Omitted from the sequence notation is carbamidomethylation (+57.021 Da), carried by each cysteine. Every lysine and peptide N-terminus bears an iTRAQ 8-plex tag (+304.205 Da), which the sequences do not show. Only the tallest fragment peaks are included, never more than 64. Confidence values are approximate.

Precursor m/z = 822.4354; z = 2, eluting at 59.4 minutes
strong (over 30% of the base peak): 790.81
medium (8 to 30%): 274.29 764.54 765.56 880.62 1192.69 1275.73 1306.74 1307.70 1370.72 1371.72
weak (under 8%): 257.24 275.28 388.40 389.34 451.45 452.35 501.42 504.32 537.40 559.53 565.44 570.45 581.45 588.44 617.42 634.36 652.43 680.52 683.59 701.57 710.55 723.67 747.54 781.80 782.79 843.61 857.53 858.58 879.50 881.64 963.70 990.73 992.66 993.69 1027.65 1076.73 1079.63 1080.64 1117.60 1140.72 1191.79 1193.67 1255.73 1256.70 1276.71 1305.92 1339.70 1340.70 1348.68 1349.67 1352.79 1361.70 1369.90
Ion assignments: y2 at 274.29; y3 at 389.34; y4 at 504.32; y6 at 764.54; y7 at 879.50; y8 at 992.66; y9 at 1079.63; y10 at 1192.69; b1 at 452.35; b2 at 565.44; b4 at 765.56; b5 at 880.62; b6 at 1027.65; b7 at 1140.72; b8 at 1255.73; b9 at 1370.72; b5 isotope at 881.64; y8 isotope at 993.69; y9 isotope at 1080.64; y10 isotope at 1193.67; b8 isotope at 1256.70; b9 isotope at 1371.72
Best match: M[Oxidation]LSLDFLDDVR
Conf.: high
PTMs: oxidation on M1; Formula: C65[13C]7H118N17[15N]O23S; Theoretical neutral mass: 1642.8543 Da; Mass error: +1.2 ppm; Intensity explained: 41%; Bonds covered: 9 of 10; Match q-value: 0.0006

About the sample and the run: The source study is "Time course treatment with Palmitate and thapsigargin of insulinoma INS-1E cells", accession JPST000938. The biological source of the sample is Rattus rattus. Conditions of this sample: material: INS-1E insulinoma cells; strain: INS-1E. Protease for the digest: trypsin. Fragmentation by CID; spectra measured on LTQ Orbitrap Velos. Fragment m/z values are accurate only to about 0.5.